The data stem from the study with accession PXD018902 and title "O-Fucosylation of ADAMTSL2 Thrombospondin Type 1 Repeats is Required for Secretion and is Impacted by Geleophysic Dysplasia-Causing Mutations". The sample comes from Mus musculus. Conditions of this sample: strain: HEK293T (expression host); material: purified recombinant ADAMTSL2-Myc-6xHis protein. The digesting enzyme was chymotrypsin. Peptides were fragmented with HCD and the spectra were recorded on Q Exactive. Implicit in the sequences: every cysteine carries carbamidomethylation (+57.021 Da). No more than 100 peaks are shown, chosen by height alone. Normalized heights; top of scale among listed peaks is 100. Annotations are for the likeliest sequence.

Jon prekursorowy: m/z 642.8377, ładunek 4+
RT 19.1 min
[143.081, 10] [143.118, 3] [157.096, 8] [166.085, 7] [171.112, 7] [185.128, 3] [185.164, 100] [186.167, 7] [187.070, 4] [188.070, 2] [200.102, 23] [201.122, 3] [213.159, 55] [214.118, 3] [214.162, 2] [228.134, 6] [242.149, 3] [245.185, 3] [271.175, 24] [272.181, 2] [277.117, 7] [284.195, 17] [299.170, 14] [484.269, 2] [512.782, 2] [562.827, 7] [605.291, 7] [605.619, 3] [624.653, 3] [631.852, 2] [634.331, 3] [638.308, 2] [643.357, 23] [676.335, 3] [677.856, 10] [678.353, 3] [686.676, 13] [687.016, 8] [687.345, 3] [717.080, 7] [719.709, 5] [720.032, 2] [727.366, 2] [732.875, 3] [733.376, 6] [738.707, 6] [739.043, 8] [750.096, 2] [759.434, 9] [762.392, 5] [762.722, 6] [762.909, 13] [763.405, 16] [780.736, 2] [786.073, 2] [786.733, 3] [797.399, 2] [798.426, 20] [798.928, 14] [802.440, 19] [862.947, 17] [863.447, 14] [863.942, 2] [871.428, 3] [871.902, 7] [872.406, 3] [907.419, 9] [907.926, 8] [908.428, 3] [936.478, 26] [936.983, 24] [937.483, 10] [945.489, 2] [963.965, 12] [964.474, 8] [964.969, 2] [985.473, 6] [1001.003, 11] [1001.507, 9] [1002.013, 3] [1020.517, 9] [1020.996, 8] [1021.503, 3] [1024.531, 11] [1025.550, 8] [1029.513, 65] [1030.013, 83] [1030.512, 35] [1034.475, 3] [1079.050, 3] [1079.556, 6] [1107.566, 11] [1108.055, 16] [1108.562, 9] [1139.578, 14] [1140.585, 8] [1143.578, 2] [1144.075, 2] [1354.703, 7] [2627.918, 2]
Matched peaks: 245.185 = y2 | 484.269 = y8++ | 512.782 = y9++ | 1139.578 = y10 | 634.331 = y11++ | 1354.703 = y12 | 677.856 = y12++ | 762.909 = y14++ | 798.426 = y15++ | 862.947 = y16++ | 936.478 = y17++ | 624.653 = y17+++ | 1001.003 = y18++ | 1029.513 = y19++ | 686.676 = y19+++ | 1079.050 = y20++ | 719.709 = y20+++ | 1107.566 = y21++ | 738.707 = y21+++ | 762.392 = y22+++ | 786.073 = y23+++ | 213.159 = b2 | 284.195 = b3 | 1020.517 = y19-H2O++ | 1020.996 = y19-NH3++ | 185.164 = a2 | 143.081 = AA internal | 143.118 = VA-CO internal | 157.096 = GV internal | 171.112 = VA internal | 185.128 = AL internal | 187.070 = GE internal | 200.102 = AAG internal | 201.122 = IS internal | 214.118 = GVG internal | 228.134 = AGV internal | 242.149 = VAA internal | 277.117 = EF internal | 299.170 = VAAG internal | 186.167 = a2 isotope | 214.162 = b2 isotope | 678.353 = y12++ isotope | 687.016 = y19+++ isotope | 687.345 = y19+++ 2nd isotope | 739.043 = y21+++ isotope | 762.722 = y22+++ isotope | 763.405 = y14++ isotope | 798.928 = y15++ isotope | 863.447 = y16++ isotope | 863.942 = y16++ 2nd isotope | 936.983 = y17++ isotope | 937.483 = y17++ 2nd isotope | 1001.507 = y18++ isotope | 1002.013 = y18++ 2nd isotope | 1021.503 = y19-NH3++ isotope | 1030.013 = y19++ isotope | 1030.512 = y19++ 2nd isotope | 1079.556 = y20++ isotope | 1140.585 = y10 isotope
Sequence: IVAAGVGEFEAGISKN[Deamidated]GQTREHALL
Probability correct: 95%
Modified residues: deamidation on N16
Mass error: -4.9 ppm
Intensity explained: 75%
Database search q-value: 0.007
Precursor neutral mass: 2567.322 Da
Stretches of unproven order: I1-V2, G12-I13, Q18-A23